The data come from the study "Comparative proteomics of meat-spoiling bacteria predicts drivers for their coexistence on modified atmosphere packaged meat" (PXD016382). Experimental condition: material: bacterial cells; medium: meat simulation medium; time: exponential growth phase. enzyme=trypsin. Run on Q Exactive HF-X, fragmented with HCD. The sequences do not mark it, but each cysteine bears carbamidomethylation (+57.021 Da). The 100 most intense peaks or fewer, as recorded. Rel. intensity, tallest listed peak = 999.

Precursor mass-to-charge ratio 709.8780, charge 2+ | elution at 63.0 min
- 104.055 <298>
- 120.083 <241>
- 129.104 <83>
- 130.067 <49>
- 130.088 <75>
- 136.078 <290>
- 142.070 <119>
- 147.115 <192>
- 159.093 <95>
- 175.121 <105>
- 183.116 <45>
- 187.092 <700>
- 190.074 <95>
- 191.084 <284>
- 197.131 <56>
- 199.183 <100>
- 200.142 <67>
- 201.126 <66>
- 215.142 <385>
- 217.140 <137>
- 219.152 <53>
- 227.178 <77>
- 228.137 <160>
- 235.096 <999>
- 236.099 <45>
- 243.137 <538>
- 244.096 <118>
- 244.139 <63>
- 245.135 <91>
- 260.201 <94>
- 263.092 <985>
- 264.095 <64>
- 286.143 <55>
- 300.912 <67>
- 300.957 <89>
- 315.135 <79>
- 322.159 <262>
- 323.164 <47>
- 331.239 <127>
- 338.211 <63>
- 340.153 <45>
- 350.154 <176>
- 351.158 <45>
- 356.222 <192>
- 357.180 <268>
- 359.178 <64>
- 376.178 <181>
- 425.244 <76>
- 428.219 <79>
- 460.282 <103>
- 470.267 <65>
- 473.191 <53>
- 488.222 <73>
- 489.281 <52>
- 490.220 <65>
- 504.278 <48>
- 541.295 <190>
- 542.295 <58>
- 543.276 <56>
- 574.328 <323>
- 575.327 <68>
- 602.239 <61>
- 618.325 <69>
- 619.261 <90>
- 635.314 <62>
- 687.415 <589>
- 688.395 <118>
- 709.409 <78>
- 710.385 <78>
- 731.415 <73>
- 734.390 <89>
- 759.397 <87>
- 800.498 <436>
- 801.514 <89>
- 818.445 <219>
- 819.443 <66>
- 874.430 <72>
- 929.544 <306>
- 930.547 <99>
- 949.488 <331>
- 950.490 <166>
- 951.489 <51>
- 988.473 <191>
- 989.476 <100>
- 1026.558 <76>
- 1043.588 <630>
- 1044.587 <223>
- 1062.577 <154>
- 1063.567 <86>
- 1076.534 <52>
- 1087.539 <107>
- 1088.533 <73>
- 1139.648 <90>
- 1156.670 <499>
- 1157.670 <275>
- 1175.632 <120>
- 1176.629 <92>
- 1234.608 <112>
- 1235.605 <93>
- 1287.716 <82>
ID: MMLNEILNEALK
P(correct): 90%
Mods: none
Elemental formula: C61H107N15O19S2
Calculated monoisotopic mass: 1417.7309 Da
Explained intensity: 61%
Bond coverage: 11 of 11
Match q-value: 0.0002
From protein: Putative pyruvate, phosphate dikinase regulatory protein (RAK27_04900, A0AAW9K2M5)
Marked peaks: 104.055 = imm(M) | 129.104 = y1-18 | 130.088 = y1-17 | 147.115 = y1 | 199.183 = internal-IL-28 | 200.142 = internal-LN-28 | 215.142 = internal-EI-28 | 217.140 = internal-ML-28 | 227.178 = internal-IL | 228.137 = internal-LN | 235.096 = a2 | 236.099 = a2 iso1 | 243.137 = internal-EI | 244.096 = internal-NE | 244.139 = internal-EI iso1 | 245.135 = internal-ML | 260.201 = y2 | 263.092 = b2 | 264.095 = b2 iso1 | 315.135 = internal-NEA | 331.239 = y3 | 338.211 = internal-EIL-18 | 356.222 = internal-EIL | 357.180 = internal-LNE | 359.178 = internal-MLN | 376.178 = b3 | 428.219 = internal-LNEA | 460.282 = y4 | 470.267 = internal-LNEI | 473.191 = b4-17 | 488.222 = internal-MLNE | 490.220 = b4 | 574.328 = y5 | 575.327 = y5 iso1 | 602.239 = b5-17 | 619.261 = b5 | 687.415 = y6 | 800.498 = y7 | 929.544 = y8 | 930.547 = y8 iso1 | 1026.558 = y9-17 | 1043.588 = y9 | 1044.587 = y9 iso1 | 1139.648 = y10-17 | 1156.670 = y10 | 1157.670 = y10 iso1 | 1287.716 = y11
Probably mixed in: YWASLGDVFVNDAFGTAHR [z=3] - 175.121 = y1 | 350.154 = b2 | 541.295 = y5 | 759.397 = y7 | 874.430 = y8 | 988.473 = y9 | 1087.539 = y10 | 1234.608 = y11